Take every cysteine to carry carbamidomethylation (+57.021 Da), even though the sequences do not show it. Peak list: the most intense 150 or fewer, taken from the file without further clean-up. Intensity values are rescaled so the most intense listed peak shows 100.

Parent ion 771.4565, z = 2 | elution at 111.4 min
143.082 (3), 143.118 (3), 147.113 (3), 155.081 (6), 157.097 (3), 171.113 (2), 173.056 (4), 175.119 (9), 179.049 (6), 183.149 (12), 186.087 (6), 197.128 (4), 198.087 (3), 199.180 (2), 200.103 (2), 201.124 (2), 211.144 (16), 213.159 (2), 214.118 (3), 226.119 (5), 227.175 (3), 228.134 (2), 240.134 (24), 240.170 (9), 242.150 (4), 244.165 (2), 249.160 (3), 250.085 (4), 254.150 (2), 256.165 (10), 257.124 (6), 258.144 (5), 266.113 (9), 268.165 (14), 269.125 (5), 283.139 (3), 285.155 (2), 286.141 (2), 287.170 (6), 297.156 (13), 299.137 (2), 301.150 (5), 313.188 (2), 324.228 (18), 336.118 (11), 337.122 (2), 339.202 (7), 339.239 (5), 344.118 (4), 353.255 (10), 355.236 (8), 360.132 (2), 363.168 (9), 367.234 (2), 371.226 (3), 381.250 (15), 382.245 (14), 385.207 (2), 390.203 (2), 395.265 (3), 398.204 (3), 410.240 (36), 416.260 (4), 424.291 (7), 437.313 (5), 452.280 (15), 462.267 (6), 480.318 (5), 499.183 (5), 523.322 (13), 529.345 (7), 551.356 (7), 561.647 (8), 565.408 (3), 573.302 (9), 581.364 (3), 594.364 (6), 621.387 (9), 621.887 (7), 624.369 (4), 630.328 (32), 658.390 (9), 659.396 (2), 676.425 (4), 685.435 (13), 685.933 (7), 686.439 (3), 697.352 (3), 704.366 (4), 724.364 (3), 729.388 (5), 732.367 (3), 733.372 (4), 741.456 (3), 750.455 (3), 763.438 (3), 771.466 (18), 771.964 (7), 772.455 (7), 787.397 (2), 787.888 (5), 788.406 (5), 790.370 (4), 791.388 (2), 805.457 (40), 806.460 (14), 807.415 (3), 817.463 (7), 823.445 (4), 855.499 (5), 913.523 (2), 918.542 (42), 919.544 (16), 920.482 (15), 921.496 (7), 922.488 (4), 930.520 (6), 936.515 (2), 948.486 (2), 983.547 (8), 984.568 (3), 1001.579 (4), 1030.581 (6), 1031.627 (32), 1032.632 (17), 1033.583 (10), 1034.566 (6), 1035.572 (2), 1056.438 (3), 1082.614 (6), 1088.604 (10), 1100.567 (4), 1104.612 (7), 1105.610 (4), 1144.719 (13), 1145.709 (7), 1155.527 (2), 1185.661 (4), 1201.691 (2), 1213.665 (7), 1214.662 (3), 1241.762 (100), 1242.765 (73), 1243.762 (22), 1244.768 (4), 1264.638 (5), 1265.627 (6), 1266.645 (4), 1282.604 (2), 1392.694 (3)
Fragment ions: y(1) +R at 175.119 | y(3) +LQ at 416.260 | y(4) +I at 529.345 | y(5) +E at 658.390 | y(6) +F at 805.457 | y(7) +I at 918.542 | y(8) +L at 1031.627 | y(9) +L at 1144.719 | y(10) +P at 1241.762 | y(10)²⁺ at 621.387 | y(11)²⁺ +K at 685.435 | b(1) +[+43.0058]-E at 173.056 | b(2) +K at 301.150 | b(3) +P at 398.204 | b(5) +LL at 624.369 | y(11)-H2O²⁺ at 676.425 | b(2)-H2O at 283.139 | internal PLL at 324.228 | internal KPL at 339.239 | internal ILQ at 355.236 | internal IFE at 390.203 | internal PLLI at 437.313 | y(10)²⁺ 13C at 621.887 | y(5) 13C at 659.396 | y(11)²⁺ 13C at 685.933 | y(11)²⁺ 13C2 at 686.439 | y(6) 13C at 806.460 | y(7) 13C at 919.544 | y(8) 13C at 1032.632 | y(10) 13C at 1242.765 | y(10) 13C2 at 1243.762 | y(10) 13C3 at 1244.768
Best hit: [+43.0058]-EKPLLIFEILQR, 99%
Modified residues: carbamylation on the N-terminus
Theoretical neutral mass: 1540.8977 Da
Mass error: +0.5 ppm
Matched intensity: 42%
Bonds covered: 10 of 11
From protein: RNA polymerase II-associated protein 3 (RPAP3, Q9H6T3)
Precursor neutral mass: 1540.898 Da
Residues whose order the peaks leave open: L10-Q11

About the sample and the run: The sample analysed here came from Homo sapiens. Experimental condition: strain: NB4; material: cells; medium: RPMI-1640; method: label-free nanoLC-MS/MS, Q Exactive, Top10 HCD. Digestion of the proteins employed trypsin. Note that fragmentation was by HCD.